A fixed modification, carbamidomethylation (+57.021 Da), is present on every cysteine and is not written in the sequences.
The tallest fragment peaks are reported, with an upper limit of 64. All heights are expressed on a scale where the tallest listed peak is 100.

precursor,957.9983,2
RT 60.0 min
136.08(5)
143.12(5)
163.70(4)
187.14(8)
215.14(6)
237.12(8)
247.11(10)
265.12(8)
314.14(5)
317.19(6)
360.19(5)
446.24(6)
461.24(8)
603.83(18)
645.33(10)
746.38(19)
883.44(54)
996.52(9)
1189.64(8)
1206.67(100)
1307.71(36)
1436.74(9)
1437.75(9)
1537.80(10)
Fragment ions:
- y3, 317.19
- y4, 446.24
- y6, 645.33
- y7, 746.38
- y8, 883.44
- y9, 996.52
- y11, 1206.67
- y11 2+, 603.83
- y12, 1307.71
- y13, 1436.74
- y14, 1537.80
- b2, 265.12
- y11-NH3, 1189.64
- b2-H2O, 247.11
- b3-H2O, 360.19
- b4-H2O, 461.24
- a2, 237.12
- int. TL-CO, 187.14
- int. TL, 215.14
- imm Y, 136.08
- y13 isotope, 1437.75
Best match: YTLTETPLLHTAQEAAR, probability 99%
Mods: none | Formula: C84H135N23O28 | Intensity explained: 96% | Backbone bonds with an ion: 11 of 16 | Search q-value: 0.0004 | Source protein: Nebulin (Neb, A0A571BF58) | Position in protein: 4915-4931 | Precursor neutral mass: 1913.982 Da

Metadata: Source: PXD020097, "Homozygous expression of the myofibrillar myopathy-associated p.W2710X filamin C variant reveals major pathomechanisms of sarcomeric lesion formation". Source organism: Mus musculus. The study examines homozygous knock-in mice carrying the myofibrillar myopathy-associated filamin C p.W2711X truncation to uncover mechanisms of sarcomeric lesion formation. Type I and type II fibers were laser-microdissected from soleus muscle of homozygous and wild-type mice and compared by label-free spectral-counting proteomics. The sample: material: soleus muscle fiber sarcoplasm, laser-microdissected; extract: tryptic digest. Digestion enzyme: trypsin. For these measurements the instrument was Q Exactive.